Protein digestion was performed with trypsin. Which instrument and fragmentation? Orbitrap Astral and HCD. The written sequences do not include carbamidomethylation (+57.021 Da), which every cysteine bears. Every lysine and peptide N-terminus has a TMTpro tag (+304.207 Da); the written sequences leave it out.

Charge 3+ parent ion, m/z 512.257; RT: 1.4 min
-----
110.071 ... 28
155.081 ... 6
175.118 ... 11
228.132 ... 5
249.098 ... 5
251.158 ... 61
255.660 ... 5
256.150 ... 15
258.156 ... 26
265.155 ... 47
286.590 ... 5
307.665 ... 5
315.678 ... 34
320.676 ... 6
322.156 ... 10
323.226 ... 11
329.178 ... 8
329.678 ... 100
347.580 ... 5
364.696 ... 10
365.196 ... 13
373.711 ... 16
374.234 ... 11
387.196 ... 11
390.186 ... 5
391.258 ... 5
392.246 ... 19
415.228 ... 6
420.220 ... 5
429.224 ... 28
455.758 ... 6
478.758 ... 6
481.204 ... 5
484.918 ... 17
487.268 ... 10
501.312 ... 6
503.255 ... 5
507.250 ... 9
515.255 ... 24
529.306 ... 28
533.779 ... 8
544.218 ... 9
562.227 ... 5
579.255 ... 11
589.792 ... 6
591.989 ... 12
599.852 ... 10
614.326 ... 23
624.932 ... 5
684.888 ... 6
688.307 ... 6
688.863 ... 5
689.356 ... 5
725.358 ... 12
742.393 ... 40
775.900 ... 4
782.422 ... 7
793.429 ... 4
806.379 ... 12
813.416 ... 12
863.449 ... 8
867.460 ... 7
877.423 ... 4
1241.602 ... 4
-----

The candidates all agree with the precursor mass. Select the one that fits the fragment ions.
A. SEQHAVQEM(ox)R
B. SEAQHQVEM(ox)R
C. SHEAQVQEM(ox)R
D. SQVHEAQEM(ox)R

SHEAQVQEM(ox)R (C).

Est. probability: 99%
Identified fragments: imm(H) (110.07) | y1 (175.12) | internal-QV (228.13) | b2-H2O^2 (256.15) | y2-CH4SO (258.16) | b2^2 (265.16) | b3-H2O^2 (320.68) | y2 (322.16) | b3^2 (329.68) | b4^2 (365.20) | y3-CH4SO (387.20) | b1 (392.25) | b5-H2O^2 (420.22) | b5^2 (429.22) | b6^2 (478.76) | a2 (501.31) | y4-CH4SO (515.26) | b2 (529.31) | b7-H2O^2 (533.78) | y4-NH3 (562.23) | y4 (579.26) | y5-CH4SO (614.33) | y6 (806.38) | y7-CH4SO (813.42) | y7 (877.42)